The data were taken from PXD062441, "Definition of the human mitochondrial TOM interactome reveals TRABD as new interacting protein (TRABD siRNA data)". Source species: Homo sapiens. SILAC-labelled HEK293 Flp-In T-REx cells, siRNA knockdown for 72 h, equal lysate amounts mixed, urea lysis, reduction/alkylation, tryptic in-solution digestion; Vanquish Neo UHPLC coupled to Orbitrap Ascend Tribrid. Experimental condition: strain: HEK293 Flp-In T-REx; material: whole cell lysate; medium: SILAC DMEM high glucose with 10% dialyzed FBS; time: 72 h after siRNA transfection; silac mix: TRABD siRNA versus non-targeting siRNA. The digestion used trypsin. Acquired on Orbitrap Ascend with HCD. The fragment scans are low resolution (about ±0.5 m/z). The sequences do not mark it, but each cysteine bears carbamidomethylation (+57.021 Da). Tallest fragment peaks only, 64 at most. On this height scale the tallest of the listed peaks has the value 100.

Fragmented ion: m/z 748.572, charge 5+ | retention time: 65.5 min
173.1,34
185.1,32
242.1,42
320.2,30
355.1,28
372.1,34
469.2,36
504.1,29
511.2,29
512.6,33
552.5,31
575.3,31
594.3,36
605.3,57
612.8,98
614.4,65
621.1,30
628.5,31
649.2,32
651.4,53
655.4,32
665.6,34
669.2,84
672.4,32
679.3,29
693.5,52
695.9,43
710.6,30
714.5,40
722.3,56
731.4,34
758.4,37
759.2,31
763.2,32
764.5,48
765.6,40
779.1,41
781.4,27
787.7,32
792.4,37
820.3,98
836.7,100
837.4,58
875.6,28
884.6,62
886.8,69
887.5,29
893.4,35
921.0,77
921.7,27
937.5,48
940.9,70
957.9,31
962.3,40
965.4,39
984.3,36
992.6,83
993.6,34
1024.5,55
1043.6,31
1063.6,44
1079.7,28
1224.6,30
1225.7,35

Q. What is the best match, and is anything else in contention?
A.
1. HVGDLGNVTADK[+8.0142]DGVADVSIEDSVISLSGDHCIIGR[+10.0083], probability 99%

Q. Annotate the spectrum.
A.
m/z 185.1: y1
m/z 242.1: y2
m/z 355.1: y3
m/z 628.5: y5
m/z 693.5: b7
m/z 792.4: b8
m/z 875.6: b9-H2O or y16-H2O++
m/z 886.8: b18++
m/z 887.5: y25+++
m/z 893.4: b9
m/z 937.5: y8
m/z 984.3: y18++
m/z 1024.5: y9
m/z 1079.7: b11
m/z 1224.6: y11

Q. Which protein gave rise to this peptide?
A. Superoxide dismutase [Cu-Zn] (SOD1, P00441), residues 81 to 116.